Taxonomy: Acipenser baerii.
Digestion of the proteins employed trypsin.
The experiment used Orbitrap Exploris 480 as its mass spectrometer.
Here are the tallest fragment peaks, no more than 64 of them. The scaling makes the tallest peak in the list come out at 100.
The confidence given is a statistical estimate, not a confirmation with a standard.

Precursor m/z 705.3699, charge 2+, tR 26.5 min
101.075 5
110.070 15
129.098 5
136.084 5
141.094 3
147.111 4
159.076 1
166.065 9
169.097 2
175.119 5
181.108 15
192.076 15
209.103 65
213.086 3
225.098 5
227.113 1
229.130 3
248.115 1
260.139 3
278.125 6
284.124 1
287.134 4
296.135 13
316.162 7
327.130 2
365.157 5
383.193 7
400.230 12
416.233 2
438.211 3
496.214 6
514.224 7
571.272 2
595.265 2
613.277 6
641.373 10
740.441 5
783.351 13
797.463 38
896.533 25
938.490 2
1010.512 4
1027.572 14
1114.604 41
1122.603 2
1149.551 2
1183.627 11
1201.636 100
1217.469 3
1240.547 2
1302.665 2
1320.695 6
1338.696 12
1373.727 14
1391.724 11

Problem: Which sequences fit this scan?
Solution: AHSSMVGVQLPQR
Estimated probability: 99%

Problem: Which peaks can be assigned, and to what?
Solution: 1201.636: y11, 209.103: b2, 1114.604: y10, 797.463: y7, 896.533: y8, 110.070: imm. H, 181.108: a2, 1027.572: y9, 296.135: b3, 1338.696: y12, 400.230: y3, 1183.627: y11-H2O, 641.373: y5, 1320.695: y12-H2O, 278.125: b3-H2O, 613.277: b6, 365.157: b4-H2O, 175.119: y1, 740.441: y6, 225.098: int(HS), 1010.512: b10, 595.265: b6-H2O

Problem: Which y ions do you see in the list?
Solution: y1, y3, y5, y6, y7, y8, y9, y10, y11 and y12.

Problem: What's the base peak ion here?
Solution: m/z 1201.636 is labelled y11, which refers to the last 11 residues (SSMVGVQLPQR), charge 1+.

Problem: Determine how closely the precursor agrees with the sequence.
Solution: Since the calculated m/z is 705.3695, the error works out to +0.5 ppm.

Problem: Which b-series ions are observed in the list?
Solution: b2, b3, b6 and b10.